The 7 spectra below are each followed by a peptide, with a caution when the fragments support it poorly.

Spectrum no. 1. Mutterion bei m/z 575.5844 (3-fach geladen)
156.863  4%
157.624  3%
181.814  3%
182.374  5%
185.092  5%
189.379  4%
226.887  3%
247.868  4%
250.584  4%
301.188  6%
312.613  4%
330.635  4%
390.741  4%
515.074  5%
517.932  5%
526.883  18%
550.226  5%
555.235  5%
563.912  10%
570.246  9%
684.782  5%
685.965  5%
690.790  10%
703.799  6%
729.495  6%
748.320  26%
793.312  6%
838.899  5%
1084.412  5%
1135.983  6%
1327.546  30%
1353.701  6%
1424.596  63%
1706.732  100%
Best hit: QTAPGAEAEGSTSQAPGK with a calcium ion in place of two protons (+37.947 Da) (unlocalised), tentative
Peak labels: 301.188 -> y3 | 703.799 -> y15-H2O²⁺ | 748.320 -> y16²⁺ | 1327.546 -> y14 | 1424.596 -> y15

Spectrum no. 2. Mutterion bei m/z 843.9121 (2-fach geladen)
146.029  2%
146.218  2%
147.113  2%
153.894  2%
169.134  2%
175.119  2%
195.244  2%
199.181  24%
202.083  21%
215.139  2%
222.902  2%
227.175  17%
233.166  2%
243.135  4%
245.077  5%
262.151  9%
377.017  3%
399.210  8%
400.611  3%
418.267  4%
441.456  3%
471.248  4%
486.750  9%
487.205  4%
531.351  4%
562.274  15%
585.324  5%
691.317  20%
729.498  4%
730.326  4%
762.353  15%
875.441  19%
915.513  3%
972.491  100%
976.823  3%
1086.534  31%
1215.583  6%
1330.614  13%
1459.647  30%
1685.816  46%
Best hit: ILEDENPLAEYHSR selected as M+1, confident
Elemental formula: C73H112N20O26 | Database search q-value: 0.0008
Peak labels: 175.119 -> y1 | 199.181 -> a2 | 215.139 -> int LE-CO | 227.175 -> b2 | 243.135 -> int LE | 245.077 -> int ED | 262.151 -> y2 | 399.210 -> y3 | 471.248 -> b4 | 486.750 -> y8²⁺ | 487.205 -> int LEDE | 562.274 -> y4 | 691.317 -> y5 | 730.326 -> y12²⁺ | 762.353 -> y6 | 875.441 -> y7 | 972.491 -> y8 | 1086.534 -> y9 | 1215.583 -> y10 | 1330.614 -> y11 | 1459.647 -> y12 | 1685.816 -> parent

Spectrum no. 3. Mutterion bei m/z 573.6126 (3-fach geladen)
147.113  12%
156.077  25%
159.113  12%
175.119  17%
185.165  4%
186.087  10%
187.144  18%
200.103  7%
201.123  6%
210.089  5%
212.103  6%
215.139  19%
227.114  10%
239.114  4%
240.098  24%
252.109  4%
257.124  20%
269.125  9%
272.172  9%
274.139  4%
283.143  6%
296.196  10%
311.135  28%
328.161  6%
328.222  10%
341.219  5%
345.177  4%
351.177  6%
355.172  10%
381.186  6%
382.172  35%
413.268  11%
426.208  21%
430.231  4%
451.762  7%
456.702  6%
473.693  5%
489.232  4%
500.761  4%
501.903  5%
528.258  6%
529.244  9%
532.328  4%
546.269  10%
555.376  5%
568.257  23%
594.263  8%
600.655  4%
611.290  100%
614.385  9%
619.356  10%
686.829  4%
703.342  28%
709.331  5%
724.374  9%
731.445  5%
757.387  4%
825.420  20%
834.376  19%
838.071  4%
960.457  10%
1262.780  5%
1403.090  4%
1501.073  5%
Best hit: QQAAFYGQTLGQAQAH, confident
Elemental formula: C75H111N23O24 | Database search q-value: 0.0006
Peak labels: 156.077 -> y1 | 186.087 -> int GQ | 187.144 -> int TL-CO | 200.103 -> int QA | 215.139 -> int TL | 227.114 -> y2 | 239.114 -> b2-H2O | 240.098 -> b2-NH3 | 257.124 -> b2 | 269.125 -> y5-NH3²⁺ | 311.135 -> b3-NH3 | 328.161 -> b3 | 355.172 -> y3 | 381.186 -> b4-H2O | 382.172 -> b4-NH3 | 426.208 -> y4 | 528.258 -> b5-H2O | 529.244 -> b5-NH3 | 546.269 -> b5 | 594.263 -> y6-NH3 | 611.290 -> y6 | 709.331 -> b6 | 724.374 -> y7 | 825.420 -> y8

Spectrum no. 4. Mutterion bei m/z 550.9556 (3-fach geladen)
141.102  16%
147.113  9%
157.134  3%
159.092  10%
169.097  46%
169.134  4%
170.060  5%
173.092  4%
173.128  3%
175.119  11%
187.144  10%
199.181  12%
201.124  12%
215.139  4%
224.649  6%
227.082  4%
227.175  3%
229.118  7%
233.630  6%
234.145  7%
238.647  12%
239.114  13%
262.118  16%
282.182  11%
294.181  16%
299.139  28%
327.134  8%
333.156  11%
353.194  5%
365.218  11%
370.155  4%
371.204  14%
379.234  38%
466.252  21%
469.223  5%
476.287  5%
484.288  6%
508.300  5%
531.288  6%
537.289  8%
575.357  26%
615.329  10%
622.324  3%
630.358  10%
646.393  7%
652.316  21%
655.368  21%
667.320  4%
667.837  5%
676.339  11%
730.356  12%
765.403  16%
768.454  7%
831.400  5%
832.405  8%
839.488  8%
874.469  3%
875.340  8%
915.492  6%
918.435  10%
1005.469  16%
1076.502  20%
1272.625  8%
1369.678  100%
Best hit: PAIPPVASSTDMLHSK, confident
Elemental formula: C72H119N19O23S | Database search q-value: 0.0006
Peak labels: 141.102 -> a2 | 147.113 -> y1 | 169.097 -> b2 | 234.145 -> y2 | 282.182 -> b3 | 294.181 -> int PPV | 353.194 -> y3-H2O | 365.218 -> int PPVA | 371.204 -> y3 | 379.234 -> b4 | 469.223 -> int MLHS | 476.287 -> b5 | 484.288 -> y4 | 575.357 -> b6 | 615.329 -> y5 | 646.393 -> b7 | 676.339 -> y13-H2O²⁺ | 730.356 -> y6 | 831.400 -> y7 | 918.435 -> y8 | 1005.469 -> y9 | 1076.502 -> y10 | 1272.625 -> y12 | 1369.678 -> y13

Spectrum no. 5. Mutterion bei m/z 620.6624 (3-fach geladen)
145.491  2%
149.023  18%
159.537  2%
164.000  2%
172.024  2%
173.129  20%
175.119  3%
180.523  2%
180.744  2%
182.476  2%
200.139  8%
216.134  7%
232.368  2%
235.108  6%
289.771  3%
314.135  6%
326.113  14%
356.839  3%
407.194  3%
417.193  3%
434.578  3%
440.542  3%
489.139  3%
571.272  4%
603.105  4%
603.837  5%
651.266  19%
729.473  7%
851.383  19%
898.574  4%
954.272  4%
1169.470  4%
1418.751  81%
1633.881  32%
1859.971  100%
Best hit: PESKPDSQIPPQRPQR, tentative
Peak labels: 175.119 -> y1 | 314.135 -> b3 | 603.837 -> y10²⁺ | 851.383 -> b8-H2O | 1418.751 -> y12 | 1633.881 -> y14 | 1859.971 -> parent

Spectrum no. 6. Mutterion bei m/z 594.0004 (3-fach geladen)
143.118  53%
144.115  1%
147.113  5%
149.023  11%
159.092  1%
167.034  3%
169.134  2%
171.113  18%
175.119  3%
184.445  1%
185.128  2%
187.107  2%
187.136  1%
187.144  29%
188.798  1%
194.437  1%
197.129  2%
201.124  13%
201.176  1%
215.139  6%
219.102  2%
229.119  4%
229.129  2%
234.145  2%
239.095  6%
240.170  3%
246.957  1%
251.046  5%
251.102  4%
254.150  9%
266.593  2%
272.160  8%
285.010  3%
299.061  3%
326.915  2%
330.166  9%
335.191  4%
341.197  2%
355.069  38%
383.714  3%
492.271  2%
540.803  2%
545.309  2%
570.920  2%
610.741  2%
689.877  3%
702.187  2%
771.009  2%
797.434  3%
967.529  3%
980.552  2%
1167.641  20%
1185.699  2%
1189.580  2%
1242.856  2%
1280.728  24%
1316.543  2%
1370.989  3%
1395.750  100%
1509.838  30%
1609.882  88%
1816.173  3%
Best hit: GITIDISLWK(me3)FETSK, fairly confident
Elemental formula: C84H134N18O24
Peak labels: 143.118 -> a2 | 147.113 -> y1 | 171.113 -> b2 | 187.144 -> int IT-CO | 197.129 -> int IT-H2O | 201.124 -> int IS | 215.139 -> int IT | 229.119 -> int ID | 234.145 -> y2 | 254.150 -> b3-H2O | 272.160 -> b3 | 330.166 -> int TID | 335.191 -> y3 | 540.803 -> y8²⁺ | 967.529 -> y7 | 1167.641 -> y9 | 1280.728 -> y10 | 1395.750 -> y11 | 1609.882 -> y13

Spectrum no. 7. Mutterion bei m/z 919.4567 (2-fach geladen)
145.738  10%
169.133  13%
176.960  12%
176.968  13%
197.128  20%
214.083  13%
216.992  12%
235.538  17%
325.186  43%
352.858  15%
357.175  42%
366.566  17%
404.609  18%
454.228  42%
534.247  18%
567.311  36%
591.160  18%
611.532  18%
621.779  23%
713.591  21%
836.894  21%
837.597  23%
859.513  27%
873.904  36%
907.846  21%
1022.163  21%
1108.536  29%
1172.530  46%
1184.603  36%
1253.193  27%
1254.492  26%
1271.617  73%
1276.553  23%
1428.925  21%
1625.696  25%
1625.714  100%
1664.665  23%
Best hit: PVQELVGM(ox)IFDVESMK, tentative; else PVQELVGMIFDVESM(ox)K, doubtful
Peak labels under the best match: 169.133 -> a2 | 197.128 -> b2 | 325.186 -> b3 | 357.175 -> int VQE | 454.228 -> b4 | 567.311 -> b5 | 1108.536 -> y10-CH4SO | 1172.530 -> y10

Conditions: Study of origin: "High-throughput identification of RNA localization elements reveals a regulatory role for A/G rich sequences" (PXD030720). Sample species: Mus musculus. Desthiobiotinylated in vitro transcribed RNA probes on streptavidin beads incubated with differentiated CAD or N2a cell lysate; eluates TCA-precipitated, microwave-assisted trypsin digestion; nanoAcquity UPLC with Q Exactive, HCD; MaxQuant label-free. The peptides come from proteins digested with trypsin. Run on Q Exactive HF. Fragments with a clear isotope pattern were recalculated as singly charged ions.